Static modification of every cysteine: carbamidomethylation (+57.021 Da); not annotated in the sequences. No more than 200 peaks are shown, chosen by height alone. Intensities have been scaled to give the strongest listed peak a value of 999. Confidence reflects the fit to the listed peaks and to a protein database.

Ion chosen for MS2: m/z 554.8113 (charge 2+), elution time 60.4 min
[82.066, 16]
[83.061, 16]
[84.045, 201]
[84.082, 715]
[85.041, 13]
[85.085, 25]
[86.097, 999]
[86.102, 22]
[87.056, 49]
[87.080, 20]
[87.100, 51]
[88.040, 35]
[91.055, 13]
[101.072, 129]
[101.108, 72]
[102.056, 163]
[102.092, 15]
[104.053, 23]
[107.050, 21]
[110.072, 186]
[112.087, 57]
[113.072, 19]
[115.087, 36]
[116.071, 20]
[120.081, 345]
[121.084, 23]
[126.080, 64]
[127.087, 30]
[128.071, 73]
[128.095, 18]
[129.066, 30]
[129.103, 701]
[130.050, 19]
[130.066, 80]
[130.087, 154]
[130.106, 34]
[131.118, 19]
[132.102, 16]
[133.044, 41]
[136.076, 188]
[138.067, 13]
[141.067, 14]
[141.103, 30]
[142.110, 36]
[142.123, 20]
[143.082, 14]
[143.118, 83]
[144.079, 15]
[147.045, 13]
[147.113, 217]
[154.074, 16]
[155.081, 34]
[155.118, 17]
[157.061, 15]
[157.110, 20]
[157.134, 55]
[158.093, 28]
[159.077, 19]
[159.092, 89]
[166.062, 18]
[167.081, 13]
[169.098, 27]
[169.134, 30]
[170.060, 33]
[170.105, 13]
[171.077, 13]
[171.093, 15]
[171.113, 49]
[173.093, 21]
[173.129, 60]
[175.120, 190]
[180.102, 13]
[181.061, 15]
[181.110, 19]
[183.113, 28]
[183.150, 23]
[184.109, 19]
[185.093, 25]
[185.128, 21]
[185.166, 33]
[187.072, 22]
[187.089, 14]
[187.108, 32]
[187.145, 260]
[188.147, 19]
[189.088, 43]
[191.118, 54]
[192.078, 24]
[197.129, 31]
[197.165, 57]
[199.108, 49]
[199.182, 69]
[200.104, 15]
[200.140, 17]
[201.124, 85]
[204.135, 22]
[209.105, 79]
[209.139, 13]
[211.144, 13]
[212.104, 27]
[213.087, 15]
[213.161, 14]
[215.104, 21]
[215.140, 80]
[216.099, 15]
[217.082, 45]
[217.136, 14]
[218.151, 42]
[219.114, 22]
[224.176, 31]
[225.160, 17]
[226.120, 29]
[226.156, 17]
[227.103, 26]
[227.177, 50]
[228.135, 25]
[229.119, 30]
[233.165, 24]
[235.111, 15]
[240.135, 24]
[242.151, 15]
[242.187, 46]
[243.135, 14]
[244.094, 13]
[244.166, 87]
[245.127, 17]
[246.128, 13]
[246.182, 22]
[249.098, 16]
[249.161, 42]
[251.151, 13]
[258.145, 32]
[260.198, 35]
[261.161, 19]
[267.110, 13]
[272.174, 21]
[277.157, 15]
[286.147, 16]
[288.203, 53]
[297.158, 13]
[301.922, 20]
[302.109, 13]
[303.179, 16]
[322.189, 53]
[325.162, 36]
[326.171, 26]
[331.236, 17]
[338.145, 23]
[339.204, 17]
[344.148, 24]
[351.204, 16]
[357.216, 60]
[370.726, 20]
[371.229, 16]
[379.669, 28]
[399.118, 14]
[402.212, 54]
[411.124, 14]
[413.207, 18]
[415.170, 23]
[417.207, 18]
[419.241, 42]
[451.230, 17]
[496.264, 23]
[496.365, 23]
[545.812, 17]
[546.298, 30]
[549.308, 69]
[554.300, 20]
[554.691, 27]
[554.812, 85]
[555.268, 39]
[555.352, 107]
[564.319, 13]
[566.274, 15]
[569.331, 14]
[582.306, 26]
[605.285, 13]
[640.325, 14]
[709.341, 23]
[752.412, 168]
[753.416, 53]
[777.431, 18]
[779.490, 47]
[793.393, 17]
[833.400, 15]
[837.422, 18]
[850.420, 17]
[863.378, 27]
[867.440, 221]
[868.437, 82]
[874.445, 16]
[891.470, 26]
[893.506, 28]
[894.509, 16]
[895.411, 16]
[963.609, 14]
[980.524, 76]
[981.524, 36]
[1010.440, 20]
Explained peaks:
* 175.12 = y1
* 322.19 = y2
* 419.24 = y3
* 582.31 = y4
* 752.41 = y6
* 867.44 = y7
* 980.52 = y8
* 242.19 = b2
* 357.22 = b3
* 157.11 = y1-H2O
* 158.09 = y1-NH3
* 402.21 = y3-NH3
* 850.42 = y7-NH3
* 224.18 = b2-H2O
* 225.16 = b2-NH3
* 339.20 = b3-H2O
* 199.11 = b4-NH3++
* 101.11 = a1
* 545.81 = precursor-H2O++
* 546.30 = precursor-NH3++
* 554.81 = precursor++
* 84.08 = K-NH3 immonium
* 86.10 = L/I immonium
* 112.09 = R-NH3 immonium
* 120.08 = F immonium
* 136.08 = Y immonium
* 85.09 = K-NH3 immonium isotope
* 121.08 = F immonium isotope
* 753.42 = y6 isotope
* 868.44 = y7 isotope
* 981.52 = y8 isotope
Potential peptides:
1) KLN(+0.98)GLYPFR: 0.99
Modifications: deamidation on N3; Elemental formula: C53H81N13O13; Monoisotopic mass: 1107.6077 Da; Error: +0.3 ppm; Explained intensity: 37%; Species: Homo sapiens; Measured neutral mass: 1107.608 Da

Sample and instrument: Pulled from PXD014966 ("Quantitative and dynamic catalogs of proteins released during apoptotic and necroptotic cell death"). The material is from Homo sapiens. Experimental condition: time: 7 h; method: label-free. Proteins were subjected to digestion with trypsin. These are HCD spectra.